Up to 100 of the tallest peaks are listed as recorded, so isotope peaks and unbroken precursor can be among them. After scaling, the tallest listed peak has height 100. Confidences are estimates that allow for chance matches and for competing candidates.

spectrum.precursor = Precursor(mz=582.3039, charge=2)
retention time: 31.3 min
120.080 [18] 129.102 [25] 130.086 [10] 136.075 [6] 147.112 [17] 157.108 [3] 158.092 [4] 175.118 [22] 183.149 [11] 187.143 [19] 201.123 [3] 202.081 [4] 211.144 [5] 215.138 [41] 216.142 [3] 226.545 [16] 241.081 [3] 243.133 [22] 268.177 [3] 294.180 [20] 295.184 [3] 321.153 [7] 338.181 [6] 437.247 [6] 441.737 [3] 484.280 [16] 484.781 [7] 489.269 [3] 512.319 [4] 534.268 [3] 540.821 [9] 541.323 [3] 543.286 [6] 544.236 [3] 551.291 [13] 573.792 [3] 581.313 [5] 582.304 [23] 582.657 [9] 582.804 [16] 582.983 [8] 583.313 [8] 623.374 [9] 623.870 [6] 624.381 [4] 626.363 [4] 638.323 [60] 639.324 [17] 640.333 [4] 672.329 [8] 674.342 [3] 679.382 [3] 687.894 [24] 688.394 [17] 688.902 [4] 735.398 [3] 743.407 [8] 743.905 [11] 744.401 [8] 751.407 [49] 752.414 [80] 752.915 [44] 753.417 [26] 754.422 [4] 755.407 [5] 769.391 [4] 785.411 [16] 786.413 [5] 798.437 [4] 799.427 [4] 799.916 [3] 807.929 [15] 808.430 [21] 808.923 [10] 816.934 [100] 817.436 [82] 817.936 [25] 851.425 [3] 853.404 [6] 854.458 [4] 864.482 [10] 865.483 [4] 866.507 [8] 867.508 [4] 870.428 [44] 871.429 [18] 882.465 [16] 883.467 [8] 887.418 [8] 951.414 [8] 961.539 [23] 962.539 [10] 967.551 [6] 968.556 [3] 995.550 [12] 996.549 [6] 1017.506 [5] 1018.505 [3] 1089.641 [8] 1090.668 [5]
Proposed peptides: {"RLLENEDFK": "90%"}
Modifications: none | Mass error: -4.3 ppm | Intensity explained: 17% | Cleavages seen: 5 of 8 | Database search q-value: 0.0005 | Observed mass: 1162.593 Da | Residues whose order the peaks leave open: R1-E4
Peak assignments:
120.080,F immonium
129.102,y1-H2O
130.086,y1-NH3
147.112,y1
294.180,y2
295.184,y2 isotope
512.319,b4
573.792,precursor-NH3++
582.304,precursor++
582.804,precursor++ isotope
626.363,b5
755.407,b6
853.404,b7-NH3
870.428,b7
871.429,b7 isotope
1017.506,b8
1018.505,b8 isotope
Probable second peptide in the scan: IEEERKPIISNVYR, 3+, precursor 582.65. Ions: y1 175.118, b2 243.133, y2 338.181, y3 437.247, y4 551.291, y5 638.323, y6 751.407, b6 785.411, b7 882.465, y8 961.539, b8 995.550, y9 1089.641

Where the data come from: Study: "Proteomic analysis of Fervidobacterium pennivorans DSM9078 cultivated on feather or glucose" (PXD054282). This one is from Fervidobacterium pennivorans DSM 9078. Experimental condition: strain: DSM 9078; genome: CP003260. The digesting enzyme was trypsin. Data were collected on Orbitrap Exploris 480.